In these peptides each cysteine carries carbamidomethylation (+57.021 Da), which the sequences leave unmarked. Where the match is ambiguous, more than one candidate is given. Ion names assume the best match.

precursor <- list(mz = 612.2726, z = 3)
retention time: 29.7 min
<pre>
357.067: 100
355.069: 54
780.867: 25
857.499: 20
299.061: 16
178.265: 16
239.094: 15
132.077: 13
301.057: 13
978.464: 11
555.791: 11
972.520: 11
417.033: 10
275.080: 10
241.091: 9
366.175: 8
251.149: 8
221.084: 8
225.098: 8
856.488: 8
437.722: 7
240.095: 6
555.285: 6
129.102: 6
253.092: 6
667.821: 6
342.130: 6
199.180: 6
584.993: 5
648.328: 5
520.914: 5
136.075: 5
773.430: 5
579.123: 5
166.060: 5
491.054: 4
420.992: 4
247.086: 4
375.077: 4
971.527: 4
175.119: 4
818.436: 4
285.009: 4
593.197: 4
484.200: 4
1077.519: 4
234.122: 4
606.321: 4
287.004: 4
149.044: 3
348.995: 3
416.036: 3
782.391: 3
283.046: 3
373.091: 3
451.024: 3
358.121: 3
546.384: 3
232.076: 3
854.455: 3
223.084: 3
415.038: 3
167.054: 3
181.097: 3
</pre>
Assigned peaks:
- 648.328: y_6
- 818.436: y_8
- 978.464: y_9
- 667.821: y_13++
- 780.867: y_15++
- 520.914: y_15+++
- 275.080: b_2
- 129.102: y_1-H2O
- 247.086: a_2
Leading candidate: NCPEDAAVCAVDKNGSK
Estimated probability: 90%
Molecular formula: C72H119N23O29S2; Matched intensity: 14%; Bonds covered: 5 of 16; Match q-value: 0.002; Protein: Cation-independent mannose-6-phosphate receptor (Igf2r, Q07113); Species: Mus musculus; Measured neutral mass: 1833.796 Da; Residues the ladder does not order: N1-C2, P3-E4, D5-V8, A10-V11, D12-K17

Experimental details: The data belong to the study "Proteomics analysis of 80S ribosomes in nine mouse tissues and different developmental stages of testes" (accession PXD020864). The sample material stems from Mus musculus. The study profiles the protein composition of 80S monosomes purified from nine adult mouse tissues to look for tissue-specific ribosome heterogeneity. It also profiles testes at 1, 2, 3 and 4 weeks after birth to follow ribosome composition during testis development. The sample: material: liver; time: adult; extract: 80S ribosome (monosome) proteins. The digesting enzyme was trypsin. How were the spectra acquired? On Orbitrap Fusion Lumos, using HCD.